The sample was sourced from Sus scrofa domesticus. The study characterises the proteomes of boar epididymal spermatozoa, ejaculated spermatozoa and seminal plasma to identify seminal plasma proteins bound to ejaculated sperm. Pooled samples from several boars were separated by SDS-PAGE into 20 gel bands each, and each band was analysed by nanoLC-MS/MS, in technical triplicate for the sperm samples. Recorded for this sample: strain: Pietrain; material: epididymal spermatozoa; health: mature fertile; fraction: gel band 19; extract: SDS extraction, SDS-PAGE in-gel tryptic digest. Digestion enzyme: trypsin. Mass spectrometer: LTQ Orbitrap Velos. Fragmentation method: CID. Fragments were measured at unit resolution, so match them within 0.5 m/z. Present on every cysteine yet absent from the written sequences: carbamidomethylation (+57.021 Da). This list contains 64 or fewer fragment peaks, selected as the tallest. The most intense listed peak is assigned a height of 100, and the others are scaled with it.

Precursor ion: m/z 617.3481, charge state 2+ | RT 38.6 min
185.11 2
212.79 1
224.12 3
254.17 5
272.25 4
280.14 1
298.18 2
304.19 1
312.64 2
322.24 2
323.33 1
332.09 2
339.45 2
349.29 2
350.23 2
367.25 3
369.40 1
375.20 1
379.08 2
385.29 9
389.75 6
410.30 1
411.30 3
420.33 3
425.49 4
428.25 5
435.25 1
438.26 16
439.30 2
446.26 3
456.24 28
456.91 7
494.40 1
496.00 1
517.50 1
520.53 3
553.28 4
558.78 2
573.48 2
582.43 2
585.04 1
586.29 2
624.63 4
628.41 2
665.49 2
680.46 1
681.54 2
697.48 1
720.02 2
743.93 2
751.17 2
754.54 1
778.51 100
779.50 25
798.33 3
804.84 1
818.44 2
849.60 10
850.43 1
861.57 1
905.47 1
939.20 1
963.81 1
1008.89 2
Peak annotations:
ion	m/z
y6	624.63
y8	778.51
y8++	389.75
y9++	425.49
b2	185.11
b3	272.25
b6	553.28
b3-H2O	254.17
a5	428.25
a7	582.43
b4 or y3	385.29
b5-H2O or y4-H2O	438.26
b5 or y4	456.24
y9 or b10	849.60
y8 isotope	779.50
Candidate peptides:
1. SPSLAPGPAAPIR (99%)
Modified residues: none; Precursor mass error: -4.9 ppm; Matched intensity: 71%; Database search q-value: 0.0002; Residues whose order the peaks leave open: S1-P2, P8-R13